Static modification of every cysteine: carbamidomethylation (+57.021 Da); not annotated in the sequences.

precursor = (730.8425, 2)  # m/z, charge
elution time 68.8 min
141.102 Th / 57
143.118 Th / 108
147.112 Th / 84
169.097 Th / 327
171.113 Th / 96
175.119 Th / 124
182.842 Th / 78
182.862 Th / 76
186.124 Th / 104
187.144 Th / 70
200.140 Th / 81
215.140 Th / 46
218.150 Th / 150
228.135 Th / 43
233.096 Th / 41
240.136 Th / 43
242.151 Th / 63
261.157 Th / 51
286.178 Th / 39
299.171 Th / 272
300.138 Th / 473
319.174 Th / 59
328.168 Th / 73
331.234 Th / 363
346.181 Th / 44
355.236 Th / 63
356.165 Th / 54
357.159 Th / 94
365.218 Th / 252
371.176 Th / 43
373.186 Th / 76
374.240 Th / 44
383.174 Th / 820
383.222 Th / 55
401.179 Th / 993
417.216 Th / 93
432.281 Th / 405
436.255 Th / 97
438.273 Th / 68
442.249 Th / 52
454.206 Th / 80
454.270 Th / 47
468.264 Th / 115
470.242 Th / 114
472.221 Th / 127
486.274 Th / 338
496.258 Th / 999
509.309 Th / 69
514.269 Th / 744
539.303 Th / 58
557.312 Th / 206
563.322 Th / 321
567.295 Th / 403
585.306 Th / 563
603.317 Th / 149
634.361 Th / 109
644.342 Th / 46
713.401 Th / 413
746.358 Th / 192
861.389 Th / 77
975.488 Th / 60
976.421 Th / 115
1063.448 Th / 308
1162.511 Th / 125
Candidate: GIQVSN(+0.98)DGPCLGSR, good
Modified residues: deamidation on N6
Share of listed intensity explained: 12%
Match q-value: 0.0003
Species: Rattus norvegicus
Precursor neutral mass: 1459.670 Da
Order not fixed by the main ion series: G1-I2, G8-L11, G12-S13
Identified fragments: a2 143.118, b2 171.113, y1 175.119, b3 299.171, y3 319.174, y7 746.358, y8 861.389, y9 976.421, y10 1063.448, y11 1162.511

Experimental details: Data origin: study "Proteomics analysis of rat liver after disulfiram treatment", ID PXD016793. The origin of the sample is Rattus norvegicus. Digestion was done with trypsin. Note that the data were acquired on Q Exactive with HCD fragmentation.